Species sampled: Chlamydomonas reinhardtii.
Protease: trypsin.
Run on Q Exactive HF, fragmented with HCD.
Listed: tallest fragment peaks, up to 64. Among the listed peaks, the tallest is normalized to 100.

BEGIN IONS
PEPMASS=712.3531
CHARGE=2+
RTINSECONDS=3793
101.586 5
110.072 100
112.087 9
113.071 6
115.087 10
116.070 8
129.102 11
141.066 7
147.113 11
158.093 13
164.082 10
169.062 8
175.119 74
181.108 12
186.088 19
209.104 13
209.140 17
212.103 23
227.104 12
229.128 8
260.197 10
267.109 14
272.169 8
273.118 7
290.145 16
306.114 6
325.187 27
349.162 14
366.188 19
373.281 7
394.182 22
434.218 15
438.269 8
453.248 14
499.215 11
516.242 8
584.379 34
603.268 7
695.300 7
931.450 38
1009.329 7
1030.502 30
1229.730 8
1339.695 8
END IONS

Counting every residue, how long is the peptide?
The peptide is 13 residues long.

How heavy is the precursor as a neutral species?
1422.692 Da, the result of (m/z minus 1.00728) times 2.

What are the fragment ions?
175.119  y1 +R
290.145  y2 +D
516.242  y4 +PE
603.268  y5 +S
931.450  y8 +SQL
1030.502  y9 +V
186.088  b2 +AN
394.182  b4 +AH
273.118  y2-NH3
499.215  y4-NH3
169.062  b2-NH3
158.093  a2
229.128  a3
366.188  a4
181.108  int(AH-CO)
209.104  int(AH)
227.104  int(PE)
110.072  immonium H
112.087  immonium R-NH3

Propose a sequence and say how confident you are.
ANAHVSQLSPEDR
ID confidence: near certain, 99%

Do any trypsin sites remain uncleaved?
Count: 0.

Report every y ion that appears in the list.
y1, y2, y4, y5, y8 and y9.

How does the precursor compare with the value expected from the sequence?
The mass error is +4.6 ppm, as the calculated m/z is 712.3499.

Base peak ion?
The annotation at m/z 110.072 is immonium H, which stands for the immonium ion of histidine.